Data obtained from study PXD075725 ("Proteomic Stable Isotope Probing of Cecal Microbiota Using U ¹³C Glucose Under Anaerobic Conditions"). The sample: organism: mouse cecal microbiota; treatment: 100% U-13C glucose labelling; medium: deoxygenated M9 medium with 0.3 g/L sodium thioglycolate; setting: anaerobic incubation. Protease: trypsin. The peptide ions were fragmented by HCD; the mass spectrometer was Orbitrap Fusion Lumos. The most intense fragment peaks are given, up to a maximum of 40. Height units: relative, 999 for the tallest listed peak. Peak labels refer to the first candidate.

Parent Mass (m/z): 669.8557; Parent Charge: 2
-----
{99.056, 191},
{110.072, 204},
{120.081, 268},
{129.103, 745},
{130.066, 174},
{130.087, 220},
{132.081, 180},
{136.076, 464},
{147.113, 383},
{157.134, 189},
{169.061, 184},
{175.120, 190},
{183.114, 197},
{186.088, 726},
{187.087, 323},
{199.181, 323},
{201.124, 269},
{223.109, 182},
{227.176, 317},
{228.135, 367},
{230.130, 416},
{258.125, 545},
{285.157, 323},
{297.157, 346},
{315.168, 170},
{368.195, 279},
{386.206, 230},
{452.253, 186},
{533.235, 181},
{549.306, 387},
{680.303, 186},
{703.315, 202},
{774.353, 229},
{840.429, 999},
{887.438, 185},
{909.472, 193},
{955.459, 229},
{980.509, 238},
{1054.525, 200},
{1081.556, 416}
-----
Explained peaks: 129.103 (y1-18), 130.087 (y1-17), 136.076 (immonium Y), 147.113 (y1), 201.124 (y2-17), 228.135 (b2), 297.157 (b3-18), 315.168 (b3), 368.195 (b4-18), 386.206 (b4), 840.429 (y7)
Best hit: LNSAIPQAYYAK (90%)
Chemical formula: C62H95N15O18 | Precursor error: -0.8 ppm | Bond coverage: 5 of 11 | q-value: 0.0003 | Precursor neutral mass: 1337.697 Da | Order not fixed by the main ion series: L1-N2, P6-A11
Looks chimeric with: AWTADDVKGFTK (2+, m/z 669.84): 258.125 (b2), 452.253 (y4), 909.472 (y8), 980.509 (y9), 1081.556 (y10)